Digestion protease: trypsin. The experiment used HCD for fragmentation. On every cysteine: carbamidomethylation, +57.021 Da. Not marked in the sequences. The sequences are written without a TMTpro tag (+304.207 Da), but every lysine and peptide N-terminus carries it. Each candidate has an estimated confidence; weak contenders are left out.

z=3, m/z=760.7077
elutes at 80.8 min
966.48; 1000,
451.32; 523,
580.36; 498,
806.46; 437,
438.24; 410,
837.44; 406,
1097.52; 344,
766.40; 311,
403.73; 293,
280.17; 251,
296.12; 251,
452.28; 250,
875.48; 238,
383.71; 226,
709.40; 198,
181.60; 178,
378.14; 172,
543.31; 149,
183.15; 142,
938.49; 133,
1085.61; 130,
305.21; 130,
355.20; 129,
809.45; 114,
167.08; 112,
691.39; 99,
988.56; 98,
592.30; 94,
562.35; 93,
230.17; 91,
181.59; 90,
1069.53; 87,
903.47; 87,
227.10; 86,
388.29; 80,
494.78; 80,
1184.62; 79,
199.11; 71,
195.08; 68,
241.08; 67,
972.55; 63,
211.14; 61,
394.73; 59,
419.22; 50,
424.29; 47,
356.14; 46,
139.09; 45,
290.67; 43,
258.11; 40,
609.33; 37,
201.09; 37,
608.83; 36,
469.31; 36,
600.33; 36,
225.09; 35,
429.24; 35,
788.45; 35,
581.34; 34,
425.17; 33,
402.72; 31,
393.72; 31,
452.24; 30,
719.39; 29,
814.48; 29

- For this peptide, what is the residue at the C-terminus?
  Lysine (K).

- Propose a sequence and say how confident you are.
  FQEGAEMPLS(+79.97)PEEK [0.99]

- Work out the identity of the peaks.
  183.15 internal PL-CO
199.11 internal PE-CO
201.09 internal AE
211.14 internal PL
227.10 internal PE
258.11 internal QE
305.21 whole tag
356.14 internal PEE
378.14 internal PLS(+79.97)
394.73 y4-H2O 2+
403.73 y4 2+
424.29 a1
438.24 y5-H3PO4 2+
451.32 y1
452.28 b1
494.78 y6-H3PO4 2+
543.31 y7-H3PO4 2+
562.35 y2-H2O
580.36 y2
592.30 y7 2+
608.83 y8-H3PO4 2+
609.33 y8-H3PO4 2+ isotope
691.39 y3-H2O
709.40 y3
766.40 b4
788.45 y4-H2O
806.46 y4
809.45 a5
837.44 b5
875.48 y5-H3PO4
938.49 a6
966.48 b6
988.56 y6-H3PO4
1069.53 a7
1085.61 y7-H3PO4
1097.52 b7

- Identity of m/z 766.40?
  The ion at m/z 766.40 is b4, corresponding to the first 4 residues (FQEG), charge 1+.